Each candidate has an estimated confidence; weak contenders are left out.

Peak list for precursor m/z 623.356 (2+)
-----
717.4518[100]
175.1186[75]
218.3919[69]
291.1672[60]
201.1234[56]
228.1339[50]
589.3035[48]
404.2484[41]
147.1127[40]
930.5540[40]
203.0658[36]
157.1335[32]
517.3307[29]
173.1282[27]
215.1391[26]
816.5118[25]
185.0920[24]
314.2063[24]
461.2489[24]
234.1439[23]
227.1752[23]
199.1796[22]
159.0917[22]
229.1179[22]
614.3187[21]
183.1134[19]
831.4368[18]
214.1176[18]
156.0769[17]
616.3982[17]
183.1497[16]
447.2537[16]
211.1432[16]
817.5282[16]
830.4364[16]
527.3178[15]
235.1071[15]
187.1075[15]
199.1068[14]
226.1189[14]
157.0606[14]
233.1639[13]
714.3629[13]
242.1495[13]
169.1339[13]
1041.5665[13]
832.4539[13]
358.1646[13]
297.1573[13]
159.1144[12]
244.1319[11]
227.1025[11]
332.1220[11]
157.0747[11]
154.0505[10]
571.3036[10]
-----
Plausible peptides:
* SDINVTVLIGSK (confidence 0.99)
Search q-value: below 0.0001
From protein: RAD50-interacting protein 1 (RINT1, Q6NUQ1)
Species: Homo sapiens
Measured neutral mass: 1244.697 Da
Residues the ladder does not order: S1-D2
Peak identities: y1 (147.1127), b2 (203.0658), y2 (234.1439), y3 (291.1672), internal TVL (314.2063), y4 (404.2484), y5 (517.3307), y6 (616.3982), y7 (717.4518), y8 (816.5118), y9 (930.5540)

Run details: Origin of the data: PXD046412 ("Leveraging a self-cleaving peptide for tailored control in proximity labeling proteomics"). Biological source: Homo sapiens. Conditions of this sample: material: cells; extract: streptavidin pull-down of biotinylated proteins. enzyme=trypsin. The peptides were measured on Q Exactive HF. The peak lists were processed by MaxQuant, which moves fragments of known charge to their 1+ m/z.